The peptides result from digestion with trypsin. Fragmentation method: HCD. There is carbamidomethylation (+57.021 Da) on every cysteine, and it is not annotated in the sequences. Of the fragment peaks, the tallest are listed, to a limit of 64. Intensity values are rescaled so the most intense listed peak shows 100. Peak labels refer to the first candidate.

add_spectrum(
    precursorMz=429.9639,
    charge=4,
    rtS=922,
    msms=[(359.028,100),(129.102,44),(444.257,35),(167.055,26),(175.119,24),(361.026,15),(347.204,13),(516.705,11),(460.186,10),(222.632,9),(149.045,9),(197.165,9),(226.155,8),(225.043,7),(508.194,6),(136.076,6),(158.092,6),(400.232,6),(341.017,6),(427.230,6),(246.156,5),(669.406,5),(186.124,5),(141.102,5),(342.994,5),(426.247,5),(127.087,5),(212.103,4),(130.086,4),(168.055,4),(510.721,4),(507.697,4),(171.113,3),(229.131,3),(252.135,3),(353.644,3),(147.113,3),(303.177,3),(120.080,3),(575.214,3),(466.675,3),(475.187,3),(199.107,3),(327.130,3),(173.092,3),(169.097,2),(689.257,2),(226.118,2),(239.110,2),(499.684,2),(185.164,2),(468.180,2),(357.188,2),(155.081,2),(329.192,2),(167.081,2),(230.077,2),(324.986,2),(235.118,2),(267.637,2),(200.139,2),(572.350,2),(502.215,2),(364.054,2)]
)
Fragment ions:
- y1+ +R, 175.119
- y2+ +A, 246.156
- y3+ +T, 347.204
- y4+ +P, 444.257
- y4++, 222.632
- y5+ +K, 572.350
- y6+ +P, 669.406
- b8++, 475.187
- y1-NH3+, 158.092
- y2-NH3+, 229.131
- y3-H2O+, 329.192
- y4-H2O+, 426.247
- y4-NH3+, 427.230
- b8-NH3++, 466.675
Putative peptide: KIPNDNDNVPKPTAR with a calcium ion in place of two protons (+37.947 Da); the site is not settled
Posterior probability: 0.90
Close rivals: none close